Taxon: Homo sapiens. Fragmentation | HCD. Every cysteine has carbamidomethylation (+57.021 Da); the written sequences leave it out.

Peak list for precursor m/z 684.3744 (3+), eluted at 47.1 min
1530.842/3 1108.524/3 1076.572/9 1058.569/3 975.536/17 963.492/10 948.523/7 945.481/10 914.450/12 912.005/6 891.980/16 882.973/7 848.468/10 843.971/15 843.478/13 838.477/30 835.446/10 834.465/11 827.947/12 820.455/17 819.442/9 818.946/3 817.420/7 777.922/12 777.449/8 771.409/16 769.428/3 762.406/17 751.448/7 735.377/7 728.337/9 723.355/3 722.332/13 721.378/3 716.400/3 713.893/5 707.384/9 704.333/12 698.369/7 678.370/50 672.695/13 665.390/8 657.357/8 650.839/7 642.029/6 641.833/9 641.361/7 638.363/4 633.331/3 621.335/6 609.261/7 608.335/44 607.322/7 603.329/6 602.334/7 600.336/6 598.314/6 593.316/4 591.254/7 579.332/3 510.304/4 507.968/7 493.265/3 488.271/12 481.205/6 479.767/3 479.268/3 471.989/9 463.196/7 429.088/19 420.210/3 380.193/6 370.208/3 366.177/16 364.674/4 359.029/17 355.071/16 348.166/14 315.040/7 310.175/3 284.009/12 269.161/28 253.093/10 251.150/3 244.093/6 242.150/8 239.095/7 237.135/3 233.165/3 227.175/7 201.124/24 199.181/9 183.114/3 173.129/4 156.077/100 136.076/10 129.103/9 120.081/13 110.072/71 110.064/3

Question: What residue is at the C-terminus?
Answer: Histidine [H].

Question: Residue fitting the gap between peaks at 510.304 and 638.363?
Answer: The distance between the peaks is 128.059, which fits the residue mass of glutamine (Q), 128.059.

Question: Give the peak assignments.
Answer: y1 = 156.077; y2 = 269.161; y4 = 510.304; y5 = 638.363; y6 = 751.448; y7 = 838.477; y8 = 975.536; y8++ = 488.271; y11++ = 665.390; y14++ = 843.478; y15++ = 912.005; y15+++ = 608.335; y16+++ = 641.361; b3 = 366.177; b4 = 481.205; b5 = 609.261; b8 = 963.492; b9 = 1076.572; b10++ = 607.322; b11++ = 650.839; b12++ = 707.384; b13++ = 771.409; b14++ = 827.947; b15++ = 891.980; b16++ = 948.523; y2-H2O = 251.150; y3-NH3 = 380.193; y5-NH3 = 621.335; y8-H2O++ = 479.268; y8-NH3++ = 479.767; y10-NH3++ = 600.336; y13-NH3++ = 777.449; y14-H2O++ = 834.465; b3-H2O = 348.166; b4-H2O = 463.196; b5-H2O = 591.254; b6-H2O = 704.333; b7-H2O = 817.420; b8-H2O = 945.481; b9-H2O = 1058.569; b10-H2O++ = 598.314; b11-H2O++ = 641.833; b12-H2O++ = 698.369; b13-H2O++ = 762.406; b14-H2O++ = 818.946; b14-NH3++ = 819.442; b15-H2O++ = 882.973; a2 = 201.124; precursor-H2O+++ = 678.370; internal LL-CO = 199.181; internal LL = 227.175; internal VH = 237.135; internal QL = 242.150; internal DQ = 244.093; internal HD = 253.093; internal QLQ = 370.208; imm H = 110.072

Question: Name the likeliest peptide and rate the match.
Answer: EVHDQLLQLHSIQLQLH
Reliability: 99%